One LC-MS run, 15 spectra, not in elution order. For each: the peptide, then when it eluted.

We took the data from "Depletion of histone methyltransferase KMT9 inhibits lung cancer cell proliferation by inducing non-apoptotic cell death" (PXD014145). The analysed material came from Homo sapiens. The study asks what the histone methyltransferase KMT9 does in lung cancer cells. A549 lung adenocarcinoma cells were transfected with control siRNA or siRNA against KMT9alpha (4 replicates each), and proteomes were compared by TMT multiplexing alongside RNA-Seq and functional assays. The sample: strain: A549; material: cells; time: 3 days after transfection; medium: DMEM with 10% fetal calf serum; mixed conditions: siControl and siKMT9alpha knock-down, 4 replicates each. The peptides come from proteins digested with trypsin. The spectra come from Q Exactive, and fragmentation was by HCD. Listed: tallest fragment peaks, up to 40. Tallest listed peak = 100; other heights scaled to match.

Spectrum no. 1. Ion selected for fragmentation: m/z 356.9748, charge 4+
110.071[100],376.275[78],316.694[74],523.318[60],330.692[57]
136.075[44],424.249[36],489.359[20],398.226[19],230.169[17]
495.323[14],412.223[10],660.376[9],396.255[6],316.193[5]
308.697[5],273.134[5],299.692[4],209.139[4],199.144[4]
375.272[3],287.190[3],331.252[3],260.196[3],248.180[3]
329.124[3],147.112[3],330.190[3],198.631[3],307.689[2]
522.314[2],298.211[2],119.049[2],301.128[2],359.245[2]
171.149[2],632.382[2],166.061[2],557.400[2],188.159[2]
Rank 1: (tmt)-GHVHYLIK(tmt) [99%]
Labelled peaks: 110.071 (imm H) | 136.075 (imm Y) | 230.169 (cleaved tag) | 273.134 (internal HY-CO) | 287.190 (b1) | 301.128 (internal HY) | 330.692 (b4++) | 359.245 (y1-NH3) | 376.275 (y1) | 396.255 (a2) | 412.223 (b5++) | 424.249 (b2) | 489.359 (y2) | 495.323 (a3) | 523.318 (b3) | 632.382 (a4) | 660.376 (b4)
tR = 24.8 min

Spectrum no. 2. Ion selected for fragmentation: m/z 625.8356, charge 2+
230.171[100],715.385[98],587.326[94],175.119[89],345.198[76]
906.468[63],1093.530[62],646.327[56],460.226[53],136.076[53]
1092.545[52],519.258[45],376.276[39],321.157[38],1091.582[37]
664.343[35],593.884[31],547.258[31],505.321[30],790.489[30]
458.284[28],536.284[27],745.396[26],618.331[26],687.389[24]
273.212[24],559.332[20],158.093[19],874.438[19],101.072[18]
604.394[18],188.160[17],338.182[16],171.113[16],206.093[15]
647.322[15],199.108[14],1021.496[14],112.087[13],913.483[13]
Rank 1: (tmt)-DLEQPTYR [99%]
Labelled peaks: 101.072 (imm Q) | 112.087 (imm R-NH3) | 136.076 (imm Y) | 158.093 (y1-NH3) | 171.113 (internal PT-CO) | 175.119 (y1) | 199.108 (internal PT) | 230.171 (cleaved tag) | 321.157 (y2-NH3) | 338.182 (y2) | 345.198 (b1) | 458.284 (b2) | 519.258 (y4-NH3) | 536.284 (y4) | 559.332 (a3) | 587.326 (b3) | 646.327 (y5-H2O) | 647.322 (y5-NH3) | 664.343 (y5) | 687.389 (a4) | 715.385 (b4) | 906.468 (y7) | 913.483 (b6)
Likely also present: (tmt)-DDSVVEK(tmt) [z=2] - 376.276 (y1) | 460.226 (b2) | 505.321 (y2) | 547.258 (b3) | 745.396 (b5) | 790.489 (y5) | 874.438 (b6)
tR = 28.0 min

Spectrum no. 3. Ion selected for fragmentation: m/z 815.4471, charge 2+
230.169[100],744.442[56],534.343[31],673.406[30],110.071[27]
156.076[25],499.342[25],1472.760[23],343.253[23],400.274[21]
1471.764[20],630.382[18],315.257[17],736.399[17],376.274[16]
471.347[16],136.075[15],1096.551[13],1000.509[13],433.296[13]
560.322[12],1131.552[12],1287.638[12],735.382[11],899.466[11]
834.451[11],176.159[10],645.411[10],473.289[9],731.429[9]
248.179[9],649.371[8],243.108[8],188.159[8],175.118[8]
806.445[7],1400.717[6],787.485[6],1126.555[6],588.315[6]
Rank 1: (tmt)-LGVMTYSDTGK(tmt) [99%]
Labelled peaks: 136.075 (imm Y) | 230.169 (cleaved tag) | 315.257 (a1) | 343.253 (b1) | 376.274 (y1) | 400.274 (b2) | 433.296 (y2) | 471.347 (a3) | 499.342 (b3) | 534.343 (y3) | 630.382 (b4) | 649.371 (y4) | 731.429 (b5) | 736.399 (y5) | 806.445 (prec-H2O++) | 899.466 (y6) | 1000.509 (y7) | 1096.551 (b8) | 1131.552 (y8) | 1287.638 (y10)
tR = 45.9 min

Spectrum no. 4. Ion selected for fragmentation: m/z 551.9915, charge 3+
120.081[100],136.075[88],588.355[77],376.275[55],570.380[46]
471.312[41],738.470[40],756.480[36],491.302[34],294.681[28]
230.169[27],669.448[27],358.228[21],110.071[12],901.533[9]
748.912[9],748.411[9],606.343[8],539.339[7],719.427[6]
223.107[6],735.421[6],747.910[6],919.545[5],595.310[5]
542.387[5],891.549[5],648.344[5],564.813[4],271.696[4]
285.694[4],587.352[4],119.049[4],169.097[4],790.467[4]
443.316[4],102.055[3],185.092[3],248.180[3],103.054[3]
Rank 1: (tmt)-QLVVSYFPDK(tmt) [99%]
Labelled peaks: 120.081 (imm F) | 136.075 (imm Y) | 230.169 (cleaved tag) | 294.681 (y3++) | 358.228 (b1) | 376.275 (y1) | 443.316 (a2) | 471.312 (b2) | 491.302 (y2) | 542.387 (a3) | 570.380 (b3) | 588.355 (y3) | 669.448 (b4) | 735.421 (y4) | 738.470 (b5-H2O) | 756.480 (b5) | 891.549 (a6) | 901.533 (b6-H2O) | 919.545 (b6)
tR = 55.2 min

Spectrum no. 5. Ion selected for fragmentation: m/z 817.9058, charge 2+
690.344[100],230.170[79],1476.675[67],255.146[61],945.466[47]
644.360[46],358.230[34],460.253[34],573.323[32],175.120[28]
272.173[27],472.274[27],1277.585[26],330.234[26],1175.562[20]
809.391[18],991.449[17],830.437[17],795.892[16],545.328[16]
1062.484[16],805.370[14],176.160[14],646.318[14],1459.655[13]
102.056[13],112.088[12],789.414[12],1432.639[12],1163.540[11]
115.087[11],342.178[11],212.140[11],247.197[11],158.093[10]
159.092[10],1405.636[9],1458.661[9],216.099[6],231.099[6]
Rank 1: (tmt)-QNTAWDTETSPR [99%]
Labelled peaks: 102.056 (imm E) | 112.088 (imm R-NH3) | 158.093 (y1-NH3) | 159.092 (imm W) | 175.120 (y1) | 216.099 (internal NT) | 230.170 (cleaved tag) | 231.099 (internal TE) | 255.146 (y2-NH3) | 272.173 (y2) | 330.234 (a1) | 342.178 (y3-NH3) | 358.230 (b1) | 460.253 (y4) | 472.274 (b2) | 545.328 (a3) | 573.323 (b3) | 644.360 (b4) | 690.344 (y6) | 805.370 (y7) | 809.391 (prec-NH3++) | 830.437 (b5) | 945.466 (b6) | 991.449 (y8) | 1062.484 (y9) | 1163.540 (y10) | 1175.562 (b8) | 1277.585 (y11)
tR = 27.9 min

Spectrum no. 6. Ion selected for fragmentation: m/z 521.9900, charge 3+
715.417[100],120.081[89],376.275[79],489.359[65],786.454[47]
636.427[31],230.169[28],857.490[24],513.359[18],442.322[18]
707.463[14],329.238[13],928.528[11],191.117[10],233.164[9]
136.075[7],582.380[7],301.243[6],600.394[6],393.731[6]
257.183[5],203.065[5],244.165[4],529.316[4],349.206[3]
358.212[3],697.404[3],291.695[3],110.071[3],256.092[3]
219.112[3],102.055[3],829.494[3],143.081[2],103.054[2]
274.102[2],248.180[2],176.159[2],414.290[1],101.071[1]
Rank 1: (tmt)-VLASDAAAFLK(tmt) [99%]
Labelled peaks: 120.081 (imm F) | 143.081 (internal AA) | 191.117 (internal AF-CO) | 203.065 (internal SD) | 219.112 (internal AF) | 230.169 (cleaved tag) | 256.092 (internal ASD-H2O) | 274.102 (internal ASD) | 301.243 (a1) | 329.238 (b1) | 376.275 (y1) | 442.322 (b2) | 489.359 (y2) | 513.359 (b3) | 582.380 (b4-H2O) | 600.394 (b4) | 636.427 (y3) | 697.404 (b5-H2O) | 707.463 (y4) | 715.417 (b5) | 786.454 (b6) | 829.494 (a7) | 857.490 (b7) | 928.528 (b8)
tR = 60.8 min

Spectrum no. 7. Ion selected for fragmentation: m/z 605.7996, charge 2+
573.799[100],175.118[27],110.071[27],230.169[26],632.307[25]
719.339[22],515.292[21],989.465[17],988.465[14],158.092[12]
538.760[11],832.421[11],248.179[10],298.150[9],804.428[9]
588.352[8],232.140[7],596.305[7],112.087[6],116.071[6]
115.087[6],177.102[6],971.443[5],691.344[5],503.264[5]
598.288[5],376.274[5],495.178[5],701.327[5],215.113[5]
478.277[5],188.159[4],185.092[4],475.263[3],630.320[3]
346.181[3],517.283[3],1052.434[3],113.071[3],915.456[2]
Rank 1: (tmt)-GTEDSLM(ox)GR [99%]
Labelled peaks: 112.087 (imm R-NH3) | 158.092 (y1-NH3) | 175.118 (y1) | 215.113 (y2-NH3) | 230.169 (cleaved tag) | 232.140 (y2) | 515.292 (y5-CH4SO) | 517.283 (b3) | 573.799 (prec-CH4SO++) | 630.320 (y6-CH4SO) | 632.307 (b4) | 691.344 (a5) | 701.327 (b5-H2O) | 719.339 (b5) | 804.428 (a6) | 832.421 (b6) | 915.456 (b7-CH4SO)
tR = 17.3 min

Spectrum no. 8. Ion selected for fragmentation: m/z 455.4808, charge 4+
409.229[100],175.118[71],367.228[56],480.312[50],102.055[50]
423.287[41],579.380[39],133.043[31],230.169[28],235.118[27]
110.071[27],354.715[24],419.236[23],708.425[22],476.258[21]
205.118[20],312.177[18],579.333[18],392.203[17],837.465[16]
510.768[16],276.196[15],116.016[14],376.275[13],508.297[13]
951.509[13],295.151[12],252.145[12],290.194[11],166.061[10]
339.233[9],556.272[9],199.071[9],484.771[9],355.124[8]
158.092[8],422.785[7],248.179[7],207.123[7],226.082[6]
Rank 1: (tmt)-HLVEENC(cam)EAVPHR [90%]
Labelled peaks: 102.055 (imm E) | 110.071 (imm H) | 133.043 (imm C(cam)) | 158.092 (y1-NH3) | 175.118 (y1) | 205.118 (y3++) | 207.123 (internal PH-CO) | 230.169 (cleaved tag) | 235.118 (internal PH) | 290.194 (b3++) | 295.151 (y2-NH3) | 312.177 (y2) | 339.233 (a1) | 354.715 (b4++) | 367.228 (b1) | 392.203 (y3-NH3) | 409.229 (y3) | 419.236 (b5++) | 476.258 (b6++) | 480.312 (b2) | 508.297 (y4) | 556.272 (b7++) | 579.333 (y5) | 579.380 (b3) | 708.425 (b4) | 837.465 (b5) | 951.509 (b6)
tR = 19.8 min

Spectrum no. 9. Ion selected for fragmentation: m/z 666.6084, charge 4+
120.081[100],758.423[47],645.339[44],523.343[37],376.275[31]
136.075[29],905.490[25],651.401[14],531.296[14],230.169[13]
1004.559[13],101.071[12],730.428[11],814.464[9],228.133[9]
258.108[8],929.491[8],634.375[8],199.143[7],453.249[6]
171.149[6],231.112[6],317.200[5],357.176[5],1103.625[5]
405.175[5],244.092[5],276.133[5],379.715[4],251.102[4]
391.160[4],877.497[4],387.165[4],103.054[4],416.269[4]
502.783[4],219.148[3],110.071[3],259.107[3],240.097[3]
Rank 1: (tmt)-SVDNLFVVVQEFQDYQFK(tmt) [99%]
Labelled peaks: 101.071 (imm Q) | 120.081 (imm F) | 136.075 (imm Y) | 171.149 (internal VV-CO) | 199.143 (internal VV) | 228.133 (internal NL) | 230.169 (cleaved tag) | 240.097 (internal QE-H2O) | 244.092 (internal QD) | 258.108 (internal QE) | 276.133 (internal FQ) | 317.200 (b1) | 357.176 (internal VQE) | 376.275 (y1) | 387.165 (internal QEF-H2O) | 391.160 (internal FQD) | 405.175 (internal QEF) | 416.269 (b2) | 523.343 (y2) | 531.296 (b3) | 634.375 (y3-NH3) | 645.339 (b4) | 651.401 (y3) | 730.428 (a5) | 758.423 (b5) | 814.464 (y4) | 877.497 (a6) | 905.490 (b6) | 929.491 (y5) | 1004.559 (b7) | 1103.625 (b8)
tR = 70.7 min

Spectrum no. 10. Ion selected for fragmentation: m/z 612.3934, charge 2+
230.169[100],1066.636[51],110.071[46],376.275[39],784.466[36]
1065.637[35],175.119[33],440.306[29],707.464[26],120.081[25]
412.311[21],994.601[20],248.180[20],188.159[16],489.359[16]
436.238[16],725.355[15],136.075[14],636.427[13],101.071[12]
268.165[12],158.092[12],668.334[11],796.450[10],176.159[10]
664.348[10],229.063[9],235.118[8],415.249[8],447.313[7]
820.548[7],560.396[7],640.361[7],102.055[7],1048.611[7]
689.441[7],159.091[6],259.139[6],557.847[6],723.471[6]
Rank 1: (tmt)-PLPVALQTR [90%]
Labelled peaks: 101.071 (imm Q) | 158.092 (y1-NH3) | 175.119 (y1) | 230.169 (cleaved tag) | 259.139 (y2-NH3) | 268.165 (internal PVA) | 412.311 (a2) | 440.306 (b2) | 636.427 (b4) | 707.464 (b5) | 784.466 (y7) | 820.548 (b6)
tR = 44.6 min

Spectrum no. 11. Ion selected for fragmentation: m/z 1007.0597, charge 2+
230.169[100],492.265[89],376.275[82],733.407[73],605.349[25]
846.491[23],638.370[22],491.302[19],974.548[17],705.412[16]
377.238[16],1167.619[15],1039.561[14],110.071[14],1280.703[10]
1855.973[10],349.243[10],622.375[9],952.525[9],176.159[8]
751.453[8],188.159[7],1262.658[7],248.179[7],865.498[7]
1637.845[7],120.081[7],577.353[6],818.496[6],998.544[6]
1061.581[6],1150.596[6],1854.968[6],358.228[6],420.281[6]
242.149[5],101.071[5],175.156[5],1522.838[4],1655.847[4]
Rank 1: (tmt)-FDLQIQSSNLFDK(tmt) [99%]
Labelled peaks: 101.071 (imm Q) | 120.081 (imm F) | 230.169 (cleaved tag) | 242.149 (internal LQ) | 349.243 (a1) | 376.275 (y1) | 377.238 (b1) | 491.302 (y2) | 492.265 (b2) | 577.353 (a3) | 605.349 (b3) | 638.370 (y3) | 705.412 (a4) | 733.407 (b4) | 751.453 (y4) | 818.496 (a5) | 846.491 (b5) | 865.498 (y5) | 952.525 (y6) | 974.548 (b6) | 998.544 (prec-NH3++) | 1039.561 (y7) | 1061.581 (b7) | 1150.596 (y8-NH3) | 1167.619 (y8) | 1262.658 (b9) | 1280.703 (y9) | 1637.845 (b12)
tR = 65.6 min

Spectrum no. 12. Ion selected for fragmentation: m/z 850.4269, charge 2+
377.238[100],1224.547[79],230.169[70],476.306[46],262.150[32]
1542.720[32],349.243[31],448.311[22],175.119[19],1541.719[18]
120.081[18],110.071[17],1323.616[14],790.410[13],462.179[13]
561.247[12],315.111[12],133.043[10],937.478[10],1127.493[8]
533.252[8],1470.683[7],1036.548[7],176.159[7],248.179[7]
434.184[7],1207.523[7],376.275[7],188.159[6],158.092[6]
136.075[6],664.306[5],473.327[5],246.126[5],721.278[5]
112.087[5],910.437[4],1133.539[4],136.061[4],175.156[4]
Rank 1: (tmt)-FVPGC(cam)FVC(cam)LESR [99%]
Labelled peaks: 112.087 (imm R-NH3) | 120.081 (imm F) | 133.043 (imm C(cam)) | 158.092 (y1-NH3) | 175.119 (y1) | 230.169 (cleaved tag) | 262.150 (y2) | 315.111 (internal PGC(cam)) | 349.243 (a1) | 377.238 (b1) | 448.311 (a2) | 462.179 (internal PGC(cam)F) | 476.306 (b2) | 561.247 (internal PGC(cam)FV) | 664.306 (y5) | 721.278 (internal PGC(cam)FVC(cam)) | 790.410 (b5) | 910.437 (y7) | 937.478 (b6) | 1036.548 (b7) | 1127.493 (y9) | 1207.523 (y10-NH3) | 1224.547 (y10) | 1323.616 (y11)
tR = 59.6 min

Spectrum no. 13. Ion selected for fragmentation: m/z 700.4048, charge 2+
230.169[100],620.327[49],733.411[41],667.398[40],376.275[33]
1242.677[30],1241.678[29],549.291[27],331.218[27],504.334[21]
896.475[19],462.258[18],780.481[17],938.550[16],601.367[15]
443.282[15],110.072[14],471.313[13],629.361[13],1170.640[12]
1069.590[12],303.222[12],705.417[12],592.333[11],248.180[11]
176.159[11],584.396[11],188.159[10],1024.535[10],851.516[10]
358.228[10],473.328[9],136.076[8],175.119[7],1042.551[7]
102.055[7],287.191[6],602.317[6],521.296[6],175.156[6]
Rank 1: (tmt)-TMSAIYQK(tmt) [99%]
Labelled peaks: 136.076 (imm Y) | 230.169 (cleaved tag) | 303.222 (a1) | 331.218 (b1) | 376.275 (y1) | 462.258 (b2) | 504.334 (y2) | 521.296 (a3) | 549.291 (b3) | 592.333 (a4) | 602.317 (b4-H2O) | 620.327 (b4) | 667.398 (y3) | 705.417 (a5) | 733.411 (b5) | 780.481 (y4) | 851.516 (y5) | 896.475 (b6) | 938.550 (y6) | 1024.535 (b7) | 1069.590 (y7)
tR = 38.5 min

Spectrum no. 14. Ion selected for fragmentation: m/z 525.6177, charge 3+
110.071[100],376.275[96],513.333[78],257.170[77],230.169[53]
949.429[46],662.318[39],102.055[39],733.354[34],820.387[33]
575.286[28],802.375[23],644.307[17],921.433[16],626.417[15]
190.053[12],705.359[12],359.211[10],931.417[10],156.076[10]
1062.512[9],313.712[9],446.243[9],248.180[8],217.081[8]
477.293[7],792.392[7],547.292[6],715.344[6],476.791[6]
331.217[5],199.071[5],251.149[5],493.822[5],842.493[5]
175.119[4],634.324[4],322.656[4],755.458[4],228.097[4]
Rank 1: (tmt)-ESESASELHK(tmt) [99%]
Labelled peaks: 102.055 (imm E) | 110.071 (imm H) | 199.071 (internal SE-H2O) | 217.081 (internal SE) | 230.169 (cleaved tag) | 251.149 (internal LH) | 257.170 (y2++) | 313.712 (y3++) | 331.217 (a1) | 359.211 (b1) | 376.275 (y1) | 446.243 (b2) | 513.333 (y2) | 547.292 (a3) | 575.286 (b3) | 626.417 (y3) | 634.324 (a4) | 644.307 (b4-H2O) | 662.318 (b4) | 705.359 (a5) | 715.344 (b5-H2O) | 733.354 (b5) | 755.458 (y4) | 792.392 (a6) | 802.375 (b6-H2O) | 820.387 (b6) | 842.493 (y5) | 921.433 (a7) | 931.417 (b7-H2O) | 949.429 (b7) | 1062.512 (b8)
tR = 21.4 min

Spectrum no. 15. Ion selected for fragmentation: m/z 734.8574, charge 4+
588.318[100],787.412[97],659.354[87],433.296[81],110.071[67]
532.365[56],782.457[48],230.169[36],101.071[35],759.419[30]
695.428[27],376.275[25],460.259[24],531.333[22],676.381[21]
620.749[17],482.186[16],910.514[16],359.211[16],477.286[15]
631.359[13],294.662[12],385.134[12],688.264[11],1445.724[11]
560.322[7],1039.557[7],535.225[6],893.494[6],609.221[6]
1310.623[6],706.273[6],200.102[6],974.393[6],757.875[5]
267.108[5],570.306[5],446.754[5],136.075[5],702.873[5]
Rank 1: (tmt)-ETQAQPPDGDHSPGNHEQSYVGK(tmt) [99%]
Labelled peaks: 101.071 (imm Q) | 110.071 (imm H) | 136.075 (imm Y) | 200.102 (internal QA) | 230.169 (cleaved tag) | 267.108 (internal HE) | 359.211 (b1) | 376.275 (y1) | 385.134 (internal PDGD) | 433.296 (y2) | 446.754 (y6-H2O++) | 460.259 (b2) | 482.186 (internal PPDGD) | 532.365 (y3) | 535.225 (internal PGNHE) | 560.322 (a3) | 570.306 (b3-H2O) | 588.318 (b3) | 609.221 (internal PDGDHS) | 631.359 (a4) | 659.354 (b4) | 695.428 (y4) | 757.875 (y12-NH3++) | 759.419 (a5) | 782.457 (y5) | 787.412 (b5) | 893.494 (y6-NH3) | 910.514 (y6) | 1039.557 (y7)
tR = 23.4 min